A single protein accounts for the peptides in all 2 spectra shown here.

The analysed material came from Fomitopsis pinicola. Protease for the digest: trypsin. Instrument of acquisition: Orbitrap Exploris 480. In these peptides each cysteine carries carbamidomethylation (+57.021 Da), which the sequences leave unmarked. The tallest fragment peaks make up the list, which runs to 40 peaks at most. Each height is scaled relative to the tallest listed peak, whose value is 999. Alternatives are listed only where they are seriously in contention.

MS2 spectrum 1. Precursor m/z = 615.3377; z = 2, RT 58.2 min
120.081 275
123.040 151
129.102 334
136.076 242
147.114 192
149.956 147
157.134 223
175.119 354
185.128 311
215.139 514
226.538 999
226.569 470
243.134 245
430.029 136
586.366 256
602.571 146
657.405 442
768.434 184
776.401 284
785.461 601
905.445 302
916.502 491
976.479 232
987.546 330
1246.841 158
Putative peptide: ELAMQAANIIR
Conf.: very high
Marked peaks: {"175.119": "y1", "586.366": "y5", "657.405": "y6", "785.461": "y7", "916.502": "y8", "987.546": "y9", "243.134": "b2", "768.434": "y7-17", "215.139": "a2", "157.134": "LA-28 internal", "185.128": "LA internal"}

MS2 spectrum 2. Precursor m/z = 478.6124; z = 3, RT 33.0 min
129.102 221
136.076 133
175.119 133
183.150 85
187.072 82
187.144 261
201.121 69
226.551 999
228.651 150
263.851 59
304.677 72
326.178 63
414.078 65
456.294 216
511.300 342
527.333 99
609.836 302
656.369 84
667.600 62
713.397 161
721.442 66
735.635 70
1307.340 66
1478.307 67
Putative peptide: RPSVAPIGEAPIAR
Conf.: very high
Marked peaks: {"175.119": "y1", "456.294": "y4", "228.651": "y4^2+", "527.333": "y5", "656.369": "y6", "713.397": "y7", "511.300": "b5", "304.677": "b6^2+", "721.442": "b7"}

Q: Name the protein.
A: General negative regulator of transcription subunit 1 (FOMPIDRAFT_1059574, S8EB64, Fomitopsis schrenkii).